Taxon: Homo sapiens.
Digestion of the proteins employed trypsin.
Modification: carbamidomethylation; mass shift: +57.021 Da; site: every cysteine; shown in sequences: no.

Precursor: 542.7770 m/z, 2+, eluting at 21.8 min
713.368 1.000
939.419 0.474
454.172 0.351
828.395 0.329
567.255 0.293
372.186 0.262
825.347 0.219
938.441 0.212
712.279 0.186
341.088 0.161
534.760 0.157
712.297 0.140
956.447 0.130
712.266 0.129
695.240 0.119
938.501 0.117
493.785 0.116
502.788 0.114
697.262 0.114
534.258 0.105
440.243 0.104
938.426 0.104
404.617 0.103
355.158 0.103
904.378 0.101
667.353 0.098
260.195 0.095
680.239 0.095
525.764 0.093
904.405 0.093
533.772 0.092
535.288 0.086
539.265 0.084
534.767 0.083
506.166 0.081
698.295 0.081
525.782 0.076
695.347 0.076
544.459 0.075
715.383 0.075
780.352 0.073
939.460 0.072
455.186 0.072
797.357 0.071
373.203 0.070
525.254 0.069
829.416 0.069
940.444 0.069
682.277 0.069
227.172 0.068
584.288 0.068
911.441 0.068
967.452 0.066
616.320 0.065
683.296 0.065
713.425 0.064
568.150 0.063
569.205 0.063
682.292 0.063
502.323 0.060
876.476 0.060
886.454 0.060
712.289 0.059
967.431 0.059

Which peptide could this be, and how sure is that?
KQDPY(ph)LLK 99%

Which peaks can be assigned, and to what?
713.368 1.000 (y5)
939.419 0.474 (y7-NH3)
454.172 0.351 (int. PY(ph)L)
828.395 0.329 (y6)
567.255 0.293 (int. PY(ph)LL)
372.186 0.262 (b3)
825.347 0.219 (b6)
938.441 0.212 (b7)
712.279 0.186 (?)
341.088 0.161 (int. PY(ph))
534.760 0.157 (?)
712.297 0.140 (?)
956.447 0.130 (y7)
712.266 0.129 (b5)
695.240 0.119 (b5-NH3)
938.501 0.117 (?)
493.785 0.116 (precursor-H3PO4^2+)
502.788 0.114 (?)
697.262 0.114 (?)
534.258 0.105 (precursor-NH3^2+)
440.243 0.104 (?)
938.426 0.104 (?)
404.617 0.103 (?)
355.158 0.103 (b3-NH3)
904.378 0.101 (?)
667.353 0.098 (?)
260.195 0.095 (y2)
680.239 0.095 (?)
525.764 0.093 (?)
904.405 0.093 (?)
533.772 0.092 (precursor-H2O^2+)
535.288 0.086 (?)
539.265 0.084 (?)
534.767 0.083 (?)
506.166 0.081 (?)
698.295 0.081 (?)
525.782 0.076 (?)
695.347 0.076 (?)
544.459 0.075 (?)
715.383 0.075 (?)
780.352 0.073 (?)
939.460 0.072 (?)
455.186 0.072 (?)
797.357 0.071 (a6)
373.203 0.070 (?)
525.254 0.069 (?)
829.416 0.069 (?)
940.444 0.069 (?)
682.277 0.069 (?)
227.172 0.068 (?)
584.288 0.068 (?)
911.441 0.068 (?)
967.452 0.066 (?)
616.320 0.065 (y4)
683.296 0.065 (?)
713.425 0.064 (?)
568.150 0.063 (?)
569.205 0.063 (?)
682.292 0.063 (?)
502.323 0.060 (?)
876.476 0.060 (?)
886.454 0.060 (?)
712.289 0.059 (?)
967.431 0.059 (?)

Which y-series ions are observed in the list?
y2, y4, y5, y6 and y7.

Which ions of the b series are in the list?
b3, b5, b6 and b7.